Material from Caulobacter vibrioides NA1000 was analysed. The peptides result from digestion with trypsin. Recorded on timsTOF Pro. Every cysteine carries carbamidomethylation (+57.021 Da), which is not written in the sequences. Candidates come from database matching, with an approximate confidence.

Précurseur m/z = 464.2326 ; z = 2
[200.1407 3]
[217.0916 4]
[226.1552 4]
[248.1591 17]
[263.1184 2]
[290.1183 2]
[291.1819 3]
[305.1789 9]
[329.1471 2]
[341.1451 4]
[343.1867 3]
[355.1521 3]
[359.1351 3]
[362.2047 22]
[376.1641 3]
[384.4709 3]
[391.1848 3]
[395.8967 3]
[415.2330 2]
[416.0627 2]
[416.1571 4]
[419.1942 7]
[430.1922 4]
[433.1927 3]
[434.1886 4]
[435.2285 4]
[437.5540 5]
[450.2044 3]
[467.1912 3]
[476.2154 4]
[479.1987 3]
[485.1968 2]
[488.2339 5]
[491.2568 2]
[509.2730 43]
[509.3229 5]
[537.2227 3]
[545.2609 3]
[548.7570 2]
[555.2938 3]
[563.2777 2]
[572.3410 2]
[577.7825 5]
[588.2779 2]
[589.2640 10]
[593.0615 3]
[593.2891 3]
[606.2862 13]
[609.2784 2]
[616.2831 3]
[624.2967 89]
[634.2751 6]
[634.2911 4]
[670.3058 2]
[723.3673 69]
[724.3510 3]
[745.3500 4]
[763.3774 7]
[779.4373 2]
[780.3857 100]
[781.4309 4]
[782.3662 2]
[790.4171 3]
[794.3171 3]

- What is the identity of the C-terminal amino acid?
  K, lysine.

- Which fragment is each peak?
  y2 +TK: 248.1591
y3 +G: 305.1789
y4 +G: 362.2047
y5 +F: 509.2730
y6 +D: 624.2967
y7 +V: 723.3673
y8 +G: 780.3857
b4: 419.1942
y5-H2O: 491.2568
y6-H2O: 606.2862

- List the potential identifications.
  FGVDFGGTK - 0.99

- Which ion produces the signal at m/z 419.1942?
  Assignment for m/z 419.1942: b4, i.e. the first 4 residues (FGVD), charge 1+.

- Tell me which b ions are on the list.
  b4.

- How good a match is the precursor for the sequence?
  Calculation gives m/z 464.2322, hence an error of +0.9 ppm.